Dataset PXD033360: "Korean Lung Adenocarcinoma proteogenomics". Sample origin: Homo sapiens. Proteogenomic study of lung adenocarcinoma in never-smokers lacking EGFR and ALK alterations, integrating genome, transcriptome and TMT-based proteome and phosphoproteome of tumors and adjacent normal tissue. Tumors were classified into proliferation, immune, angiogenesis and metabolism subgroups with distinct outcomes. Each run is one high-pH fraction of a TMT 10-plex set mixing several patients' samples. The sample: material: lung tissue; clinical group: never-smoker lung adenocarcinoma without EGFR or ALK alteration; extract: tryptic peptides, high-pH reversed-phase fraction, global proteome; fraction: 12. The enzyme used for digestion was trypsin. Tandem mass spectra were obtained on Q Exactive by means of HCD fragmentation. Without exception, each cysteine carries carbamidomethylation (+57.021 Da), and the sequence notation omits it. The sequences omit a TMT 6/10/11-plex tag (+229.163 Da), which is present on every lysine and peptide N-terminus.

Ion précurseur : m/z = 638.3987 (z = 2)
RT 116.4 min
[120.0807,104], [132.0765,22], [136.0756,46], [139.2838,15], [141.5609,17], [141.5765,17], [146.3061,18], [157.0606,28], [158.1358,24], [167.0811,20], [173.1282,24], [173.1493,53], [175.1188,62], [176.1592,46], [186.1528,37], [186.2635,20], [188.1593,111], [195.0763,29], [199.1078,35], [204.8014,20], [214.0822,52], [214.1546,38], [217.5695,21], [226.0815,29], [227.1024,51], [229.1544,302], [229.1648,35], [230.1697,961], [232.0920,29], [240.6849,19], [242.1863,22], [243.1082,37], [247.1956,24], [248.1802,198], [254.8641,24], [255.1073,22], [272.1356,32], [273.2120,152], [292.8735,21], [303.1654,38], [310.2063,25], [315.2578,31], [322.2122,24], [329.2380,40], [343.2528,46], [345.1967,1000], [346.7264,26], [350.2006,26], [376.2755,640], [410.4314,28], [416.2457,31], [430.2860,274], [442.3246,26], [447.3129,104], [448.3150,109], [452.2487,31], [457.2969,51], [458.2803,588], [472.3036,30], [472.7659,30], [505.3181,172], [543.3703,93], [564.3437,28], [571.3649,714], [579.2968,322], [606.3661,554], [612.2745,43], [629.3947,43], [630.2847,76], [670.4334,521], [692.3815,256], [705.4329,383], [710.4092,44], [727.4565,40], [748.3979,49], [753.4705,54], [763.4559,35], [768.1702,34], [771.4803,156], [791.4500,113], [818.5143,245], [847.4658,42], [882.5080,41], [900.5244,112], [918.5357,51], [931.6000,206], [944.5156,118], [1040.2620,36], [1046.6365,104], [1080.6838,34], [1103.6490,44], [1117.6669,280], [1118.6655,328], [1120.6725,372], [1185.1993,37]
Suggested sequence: DILVTEK (prob. 0.99)
Modifications: only the fixed ones
Chemical formula: C52[13C]8H104N10[15N]2O17
Calculated monoisotopic mass: 1274.7851 Da
Precursor error: -1.8 ppm
Intensity explained: 58%
Precursor neutral mass: 1274.783 Da
Peak labels:
whole tag	230.1697
b1	345.1967
y1	376.2755
a2	430.2860
y6-H2O²⁺	457.2969
b2	458.2803
y2	505.3181
a3	543.3703
b3	571.3649
y3	606.3661
precursor-H2O²⁺	629.3947
b4	670.4334
y4	705.4329
b5-H2O	753.4705
b5	771.4803
y5	818.5143
b6-H2O	882.5080
b6	900.5244
y6	931.6000